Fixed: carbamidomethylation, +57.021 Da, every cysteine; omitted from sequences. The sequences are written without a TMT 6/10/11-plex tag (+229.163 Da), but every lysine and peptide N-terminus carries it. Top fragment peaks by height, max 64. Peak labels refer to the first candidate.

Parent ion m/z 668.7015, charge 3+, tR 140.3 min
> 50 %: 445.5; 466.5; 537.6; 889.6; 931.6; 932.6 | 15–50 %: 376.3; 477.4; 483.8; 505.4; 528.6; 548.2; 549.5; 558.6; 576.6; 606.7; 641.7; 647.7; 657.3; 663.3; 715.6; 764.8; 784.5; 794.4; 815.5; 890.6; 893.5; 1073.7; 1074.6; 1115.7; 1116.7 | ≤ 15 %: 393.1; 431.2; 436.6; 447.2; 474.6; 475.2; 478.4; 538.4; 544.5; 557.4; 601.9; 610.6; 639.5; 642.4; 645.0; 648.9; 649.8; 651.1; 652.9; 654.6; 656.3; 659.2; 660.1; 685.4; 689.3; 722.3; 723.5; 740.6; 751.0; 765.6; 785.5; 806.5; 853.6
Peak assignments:
y7++: 537.6
b7: 931.6
y5++: 445.5
b7 M+1: 932.6
y5: 889.6
b7++: 466.5
b9++: 558.6
y5 M+1: 890.6
y1: 376.3
y2: 477.4
b9-H2O++: 549.5
b6: 784.5
b9: 1115.7
y7: 1073.7
y9++: 639.5
y2 M+1: 478.4
b4: 656.3
What it could be:
- LLAEAGM(ox)PSPEWTK | 99%
Modifications: oxidation on M7
Precursor error: +1.2 ppm
Explained intensity: 50%
Cleavages seen: 7 of 13
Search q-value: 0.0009
Species: Homo sapiens
Observed mass: 2003.083 Da

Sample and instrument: The material is from Homo sapiens. Experimental condition: run type: fraction series; strain: Jurkat; material: cells; health: T-cell acute lymphoblastic leukemia cell line; time: 4 hours; tmt channels: vehicle (DMSO) x3, ALV1 1 µM, ALV2 1 µM; fraction: 21. Proteins were digested with trypsin. Fragmentation: CID; instrument: Orbitrap Fusion Lumos. Fragments were measured at unit resolution, so match them within 0.5 m/z.